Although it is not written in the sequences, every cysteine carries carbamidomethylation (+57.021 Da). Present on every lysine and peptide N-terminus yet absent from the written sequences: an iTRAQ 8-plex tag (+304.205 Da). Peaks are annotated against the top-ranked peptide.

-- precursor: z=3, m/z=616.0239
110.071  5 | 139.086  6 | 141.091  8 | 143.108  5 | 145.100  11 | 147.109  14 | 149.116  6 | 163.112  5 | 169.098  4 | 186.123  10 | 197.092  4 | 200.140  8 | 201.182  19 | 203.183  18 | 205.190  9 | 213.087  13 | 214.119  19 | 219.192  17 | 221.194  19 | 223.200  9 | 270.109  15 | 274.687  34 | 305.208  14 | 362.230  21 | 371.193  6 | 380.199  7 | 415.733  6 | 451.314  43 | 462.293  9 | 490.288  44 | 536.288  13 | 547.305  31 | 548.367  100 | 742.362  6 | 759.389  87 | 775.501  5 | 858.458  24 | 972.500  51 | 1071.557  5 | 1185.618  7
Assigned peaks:
  186.12 internal VN-CO
  213.09 internal PD
  214.12 internal VN
  270.11 internal GPD
  274.69 y_2++
  305.21 tag ion
  362.23 b_1+
  451.31 y_1+
  462.29 a_2+
  490.29 b_2+
  547.31 b_3+
  548.37 y_2+
  742.36 b_5-NH3+
  759.39 b_5+
  775.50 y_4+
  858.46 b_6+
  972.50 b_7+
  1071.56 b_8+
  1185.62 b_9+
Assignment: GQGPDVNVNLPK (confidence 0.99)
Calculated monoisotopic mass: 1845.0570 Da
Intensity explained: 73%
Cleavages seen: 10 of 11
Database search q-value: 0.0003
Taxon: Capra hircus
Observed mass: 1845.050 Da
Order not shown by the fragments: P4-D5

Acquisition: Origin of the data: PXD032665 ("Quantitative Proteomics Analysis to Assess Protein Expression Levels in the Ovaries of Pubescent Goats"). The sample originates from Capra hircus. Experimental condition: strain: Anhui white goat; material: ovary; itraq mix: prepubertal and pubertal ovaries. The protease here was trypsin. Analysis was carried out on Q Exactive HF.